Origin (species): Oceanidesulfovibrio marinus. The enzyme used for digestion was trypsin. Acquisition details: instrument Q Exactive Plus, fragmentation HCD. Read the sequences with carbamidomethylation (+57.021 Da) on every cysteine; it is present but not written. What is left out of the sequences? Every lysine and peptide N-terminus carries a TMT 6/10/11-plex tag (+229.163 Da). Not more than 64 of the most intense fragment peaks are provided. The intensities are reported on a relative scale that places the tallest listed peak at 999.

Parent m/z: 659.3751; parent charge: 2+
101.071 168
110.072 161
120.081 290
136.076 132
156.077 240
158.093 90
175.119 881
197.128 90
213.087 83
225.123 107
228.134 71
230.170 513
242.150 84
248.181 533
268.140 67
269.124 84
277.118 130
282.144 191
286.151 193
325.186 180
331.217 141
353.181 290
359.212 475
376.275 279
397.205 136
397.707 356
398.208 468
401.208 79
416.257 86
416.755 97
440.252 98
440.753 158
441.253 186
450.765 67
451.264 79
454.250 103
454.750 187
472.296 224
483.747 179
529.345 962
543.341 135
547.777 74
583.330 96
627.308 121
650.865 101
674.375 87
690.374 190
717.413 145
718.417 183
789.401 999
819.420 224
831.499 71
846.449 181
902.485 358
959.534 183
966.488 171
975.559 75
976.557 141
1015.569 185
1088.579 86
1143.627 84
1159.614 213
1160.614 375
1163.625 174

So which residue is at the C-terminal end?
Arginine, written R.

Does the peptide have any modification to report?
The answer is no.

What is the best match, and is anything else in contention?
  EIAMDLLQR (prob. 99%)

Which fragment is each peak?
789.401 b5, 529.345 y4, 175.119 y1, 230.170 intact tag, 359.212 b1, 902.485 b6, 472.296 b2, 286.151 y2-NH3, 1015.569 b7, 959.534 y8, 846.449 y7, 101.071 Q immonium, 331.217 a1, 650.865 precursor-NH3++, 158.093 y1-NH3, 674.375 b4, 416.257 y3, 1143.627 b8